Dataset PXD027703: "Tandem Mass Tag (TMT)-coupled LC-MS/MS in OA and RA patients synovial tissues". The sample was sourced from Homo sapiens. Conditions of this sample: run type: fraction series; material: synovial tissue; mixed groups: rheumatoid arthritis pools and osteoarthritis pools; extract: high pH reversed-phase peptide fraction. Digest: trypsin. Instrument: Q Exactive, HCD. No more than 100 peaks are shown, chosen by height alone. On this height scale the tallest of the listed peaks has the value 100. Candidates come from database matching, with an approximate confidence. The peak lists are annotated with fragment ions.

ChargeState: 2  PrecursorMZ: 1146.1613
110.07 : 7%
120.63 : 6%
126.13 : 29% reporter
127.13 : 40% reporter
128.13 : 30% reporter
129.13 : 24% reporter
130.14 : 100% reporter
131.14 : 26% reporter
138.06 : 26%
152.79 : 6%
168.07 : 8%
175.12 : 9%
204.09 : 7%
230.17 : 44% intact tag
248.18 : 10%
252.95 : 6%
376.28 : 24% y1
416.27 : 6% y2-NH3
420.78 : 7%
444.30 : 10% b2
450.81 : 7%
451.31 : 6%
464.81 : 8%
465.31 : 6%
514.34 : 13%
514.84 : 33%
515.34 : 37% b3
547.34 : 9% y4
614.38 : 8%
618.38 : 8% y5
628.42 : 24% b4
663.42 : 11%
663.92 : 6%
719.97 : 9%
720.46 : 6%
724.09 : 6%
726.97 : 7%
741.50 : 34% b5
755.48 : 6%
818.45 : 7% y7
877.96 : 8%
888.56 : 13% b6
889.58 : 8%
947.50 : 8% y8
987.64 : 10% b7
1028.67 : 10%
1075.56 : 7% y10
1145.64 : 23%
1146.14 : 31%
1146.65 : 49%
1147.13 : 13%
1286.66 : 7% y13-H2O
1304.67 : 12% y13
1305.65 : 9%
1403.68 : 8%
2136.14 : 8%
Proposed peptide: [TMT6plex]-TLALLFVGATGAEAEAGGGK[TMT6plex]
ID confidence: 99%
Mods: a TMT 6/10/11-plex tag on the N-terminus and a TMT 6/10/11-plex tag on K20; Molecular formula: C97[13C]8H173N23[15N]2O31; Precursor error: +6.2 ppm; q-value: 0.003; Organism: Homo sapiens; Neutral mass: 2290.308 Da